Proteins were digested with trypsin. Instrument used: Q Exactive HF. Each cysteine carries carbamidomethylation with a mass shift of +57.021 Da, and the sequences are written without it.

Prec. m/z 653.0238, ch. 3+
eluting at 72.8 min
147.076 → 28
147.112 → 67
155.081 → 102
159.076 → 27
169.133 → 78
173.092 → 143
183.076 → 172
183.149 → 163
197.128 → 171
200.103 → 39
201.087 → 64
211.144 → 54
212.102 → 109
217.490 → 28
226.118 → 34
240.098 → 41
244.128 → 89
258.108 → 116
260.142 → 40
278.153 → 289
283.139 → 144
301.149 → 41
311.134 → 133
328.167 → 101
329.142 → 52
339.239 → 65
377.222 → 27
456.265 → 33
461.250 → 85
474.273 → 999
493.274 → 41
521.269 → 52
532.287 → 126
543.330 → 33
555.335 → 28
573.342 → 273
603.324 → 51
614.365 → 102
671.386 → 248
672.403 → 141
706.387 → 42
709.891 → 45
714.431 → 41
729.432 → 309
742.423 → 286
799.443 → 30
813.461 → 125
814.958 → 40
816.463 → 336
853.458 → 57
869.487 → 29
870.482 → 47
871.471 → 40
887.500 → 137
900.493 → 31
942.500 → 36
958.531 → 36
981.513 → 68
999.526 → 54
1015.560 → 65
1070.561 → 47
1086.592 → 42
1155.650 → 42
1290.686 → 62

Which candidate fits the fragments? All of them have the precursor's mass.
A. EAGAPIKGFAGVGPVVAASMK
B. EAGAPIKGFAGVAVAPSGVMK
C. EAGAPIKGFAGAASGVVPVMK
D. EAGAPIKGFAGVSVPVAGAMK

Final answer: C, EAGAPIKGFAGAASGVVPVMK. b and y ions matched: 14 for A, 16 for B, 22 for C and 14 for D.

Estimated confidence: confident, 99%
Ion assignments:
ion	m/z
y1	147.11
y2	278.15
y3	377.22
y4	474.27
y5	573.34
y6	672.40
y7	729.43
y8	816.46
y9	887.50
y10	958.53
y11	1015.56
y12	1086.59
y14	1290.69
y15^2	709.89
y17^2	814.96
b2	201.09
b3	258.11
b4	329.14
b9	871.47
b10	942.50
b11	999.53
b12	1070.56
y2-H2O	260.14
y4-H2O	456.27
y8-NH3	799.44
y9-H2O	869.49
y9-NH3	870.48
b2-H2O	183.08
b3-H2O	240.10
b4-H2O	311.13
b6-H2O	521.27
b8-H2O	706.39
b9-H2O	853.46
b11-H2O	981.51
a2	173.09
a4	301.15
internal AS	159.08
internal VP-CO	169.13
internal PI-CO	183.15
internal VP	197.13
internal AGA	200.10
internal PI	211.14
internal GAP	226.12
internal SGV	244.13
internal PVM	328.17
internal PIK	339.24
internal PIKGF	543.33
internal PIKGFA	614.37